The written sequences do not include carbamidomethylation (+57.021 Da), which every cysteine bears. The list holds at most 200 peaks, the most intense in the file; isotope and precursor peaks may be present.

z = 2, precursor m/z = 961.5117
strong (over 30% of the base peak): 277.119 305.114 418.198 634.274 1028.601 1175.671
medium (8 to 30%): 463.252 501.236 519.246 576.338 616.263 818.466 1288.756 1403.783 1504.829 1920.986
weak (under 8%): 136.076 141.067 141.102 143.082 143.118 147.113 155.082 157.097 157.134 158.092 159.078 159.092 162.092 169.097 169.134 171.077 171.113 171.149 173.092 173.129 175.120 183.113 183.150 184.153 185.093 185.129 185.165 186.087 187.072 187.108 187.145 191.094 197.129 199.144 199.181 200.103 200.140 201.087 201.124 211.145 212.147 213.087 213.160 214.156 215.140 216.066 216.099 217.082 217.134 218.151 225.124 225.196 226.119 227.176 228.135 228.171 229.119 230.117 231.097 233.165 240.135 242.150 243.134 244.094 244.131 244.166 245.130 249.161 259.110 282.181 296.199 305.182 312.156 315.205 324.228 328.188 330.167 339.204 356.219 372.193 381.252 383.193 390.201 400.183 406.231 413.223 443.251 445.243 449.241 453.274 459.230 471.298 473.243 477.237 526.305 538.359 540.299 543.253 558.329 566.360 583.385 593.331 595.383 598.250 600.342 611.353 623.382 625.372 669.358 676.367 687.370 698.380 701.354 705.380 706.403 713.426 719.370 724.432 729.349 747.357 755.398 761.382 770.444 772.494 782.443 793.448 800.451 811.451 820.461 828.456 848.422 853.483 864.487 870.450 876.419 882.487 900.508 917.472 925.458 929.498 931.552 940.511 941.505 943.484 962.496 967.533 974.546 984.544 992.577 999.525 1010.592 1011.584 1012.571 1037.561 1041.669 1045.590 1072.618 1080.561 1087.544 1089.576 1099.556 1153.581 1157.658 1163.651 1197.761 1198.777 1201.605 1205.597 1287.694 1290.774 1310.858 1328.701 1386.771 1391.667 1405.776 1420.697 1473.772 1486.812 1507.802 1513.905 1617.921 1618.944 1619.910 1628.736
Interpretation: LASYLDRVRSLETENR (confidence 80%); anything else (confidence 20%)
Labelled peaks: 175.120 (y1), 418.198 (y3), 519.246 (y4), 761.382 (y6), 848.422 (y7), 185.129 (b2), 1403.783 (b12), 1504.829 (b13), 158.092 (y1-NH3), 501.236 (y4-H2O), 900.508 (b8-H2O), 1386.771 (b12-NH3), 1486.812 (b13-H2O), 157.134 (a2), 244.166 (a3), 136.076 (imm(Y))

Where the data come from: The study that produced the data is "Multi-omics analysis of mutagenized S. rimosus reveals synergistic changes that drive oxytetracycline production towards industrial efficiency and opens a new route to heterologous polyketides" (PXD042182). The sample was prepared from Streptomyces rimosus subsp. rimosus. Experimental condition: material: cells. The enzyme used for digestion was trypsin. Instrument for these spectra: Q Exactive HF. Where isotope peaks gave a fragment's charge, it was converted to its singly charged m/z.